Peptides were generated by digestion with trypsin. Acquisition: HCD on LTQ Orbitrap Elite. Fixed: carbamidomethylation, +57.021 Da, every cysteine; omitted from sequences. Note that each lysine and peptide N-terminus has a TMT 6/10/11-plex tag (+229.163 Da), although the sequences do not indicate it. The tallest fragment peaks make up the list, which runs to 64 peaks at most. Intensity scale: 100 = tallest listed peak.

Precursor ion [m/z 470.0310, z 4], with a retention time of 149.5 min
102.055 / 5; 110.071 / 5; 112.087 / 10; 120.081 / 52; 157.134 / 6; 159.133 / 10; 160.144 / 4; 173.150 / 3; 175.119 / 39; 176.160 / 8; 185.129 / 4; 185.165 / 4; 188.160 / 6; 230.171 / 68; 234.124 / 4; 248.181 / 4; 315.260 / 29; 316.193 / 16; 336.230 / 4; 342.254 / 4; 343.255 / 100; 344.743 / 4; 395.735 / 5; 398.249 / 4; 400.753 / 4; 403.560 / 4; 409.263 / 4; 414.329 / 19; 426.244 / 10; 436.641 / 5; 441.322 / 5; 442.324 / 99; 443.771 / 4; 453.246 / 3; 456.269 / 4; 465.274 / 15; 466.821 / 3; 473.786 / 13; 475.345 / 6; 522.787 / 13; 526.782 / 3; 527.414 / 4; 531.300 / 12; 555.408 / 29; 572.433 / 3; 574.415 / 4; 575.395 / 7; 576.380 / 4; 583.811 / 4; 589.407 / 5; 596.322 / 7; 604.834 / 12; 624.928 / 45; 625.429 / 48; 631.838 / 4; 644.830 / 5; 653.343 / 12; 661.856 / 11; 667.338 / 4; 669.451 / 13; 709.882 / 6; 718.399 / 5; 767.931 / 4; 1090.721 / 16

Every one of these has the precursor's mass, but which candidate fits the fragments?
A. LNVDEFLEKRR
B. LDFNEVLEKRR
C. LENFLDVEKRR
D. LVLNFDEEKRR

Answer: D
Matched b and y ions: 5 for A, 5 for B, 5 for C and 15 for D.

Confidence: 0.99
Peak assignments: 102.06 = imm(E), 112.09 = imm(R-NH3), 120.08 = imm(F), 175.12 = y1, 230.17 = intact tag, 315.26 = a1, 316.19 = y5 3+, 336.23 = y3-NH3 2+, 343.26 = b1, 344.74 = y3 2+, 400.75 = y4-NH3 2+, 403.56 = y7 3+, 409.26 = y4 2+, 414.33 = a2, 442.32 = b2, 465.27 = y5-NH3 2+, 473.79 = y5 2+, 522.79 = y6-NH3 2+, 527.41 = a3, 531.30 = y6 2+, 555.41 = b3, 596.32 = y7-NH3 2+, 604.83 = y7 2+, 653.34 = y8-NH3 2+, 661.86 = y8 2+, 669.45 = b4, 709.88 = y9-NH3 2+, 718.40 = y9 2+, 767.93 = y10 2+